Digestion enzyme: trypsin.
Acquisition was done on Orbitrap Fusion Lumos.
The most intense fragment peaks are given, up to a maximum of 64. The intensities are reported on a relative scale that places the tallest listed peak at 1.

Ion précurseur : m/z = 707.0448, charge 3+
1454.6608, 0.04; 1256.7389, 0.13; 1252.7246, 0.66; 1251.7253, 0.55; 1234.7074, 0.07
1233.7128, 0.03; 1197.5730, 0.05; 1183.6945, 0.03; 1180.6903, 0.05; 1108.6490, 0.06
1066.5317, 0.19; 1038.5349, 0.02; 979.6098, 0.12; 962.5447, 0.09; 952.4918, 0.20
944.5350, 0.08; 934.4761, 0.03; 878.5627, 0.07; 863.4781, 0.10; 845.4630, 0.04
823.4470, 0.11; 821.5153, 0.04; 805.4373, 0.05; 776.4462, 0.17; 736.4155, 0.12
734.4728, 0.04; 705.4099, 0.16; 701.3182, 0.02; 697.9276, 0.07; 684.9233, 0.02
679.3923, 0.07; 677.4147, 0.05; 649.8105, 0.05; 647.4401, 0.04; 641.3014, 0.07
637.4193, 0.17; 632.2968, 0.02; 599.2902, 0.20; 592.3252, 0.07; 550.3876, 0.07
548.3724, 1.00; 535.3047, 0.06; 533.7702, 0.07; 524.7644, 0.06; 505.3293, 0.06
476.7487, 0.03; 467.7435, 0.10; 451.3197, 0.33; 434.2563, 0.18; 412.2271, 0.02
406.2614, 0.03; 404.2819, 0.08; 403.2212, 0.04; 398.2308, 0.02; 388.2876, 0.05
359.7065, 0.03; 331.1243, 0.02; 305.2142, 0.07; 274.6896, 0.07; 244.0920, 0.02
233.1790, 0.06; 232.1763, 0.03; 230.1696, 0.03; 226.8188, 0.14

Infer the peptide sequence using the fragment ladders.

Precursor m/z = 707.0448, charge = 3+, neutral mass = 2118.113 Da.

y ions, from the C-terminus, starting at water plus a proton (19.018):
y1 451.3197: +432.3019 = K(+304.21)
y2 548.3724: +97.0527 = P
y3 647.4401: +99.0677 = V
y4 734.4728: +87.0327 = S
How far from the last y ion to MH+? 1384.65 = a gap of unknown composition

For the b series, read from the N-terminus and start from a proton (1.007):
b1 404.2819: +403.2746 = V with the terminal +304.21
b2 505.3293: +101.0474 = T
b4 679.3923: +174.0630 = a gap that may be A + C, or S + S (this step gives no order)
b5 736.4155: +57.0232 = G
b6 823.4470: +87.0315 = S
b7 952.4918: +129.0448 = E
b8 1066.5317: +114.0399 = N
b9 1197.5730: +131.0413 = M

Between the cleavages of b 1197.5730 and y 734.4728, by the precursor mass: 188.08 = a gap that may be G + M, or S + T (this step gives no order)

That gives [TMTpro]-VT<gap 174.0630>GSENM<gap 188.08>SVPK[TMTpro]; these steps do not settle the rest.

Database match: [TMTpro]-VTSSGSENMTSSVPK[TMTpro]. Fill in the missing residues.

Gap 174.0630 -> SS (174.064)
Gap 188.08 -> TS (188.080)
Whole peptide: calculated 2118.112 Da, measured 2118.113.

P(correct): 99%
Peak labels: 451.3197 is y1; 548.3724 is y2; 274.6896 is y2^2+; 647.4401 is y3; 734.4728 is y4; 404.2819 is b1; 505.3293 is b2; 679.3923 is b4; 736.4155 is b5; 823.4470 is b6; 952.4918 is b7; 1066.5317 is b8; 1197.5730 is b9; 805.4373 is b6-H2O; 934.4761 is b7-H2O; 1454.6608 is b12-H2O; 1038.5349 is a8; 331.1243 is int SEN; 305.2142 is intact tag
Further peaks fit a co-eluting peptide: [TMTpro]-ETGIASVK[TMTpro], 2+, precursor 706.93. Ions: 535.3047 is b2; 550.3876 is y2; 592.3252 is b3; 637.4193 is y3; 705.4099 is b4; 776.4462 is b5; 863.4781 is b6; 878.5627 is y6; 962.5447 is b7; 979.6098 is y7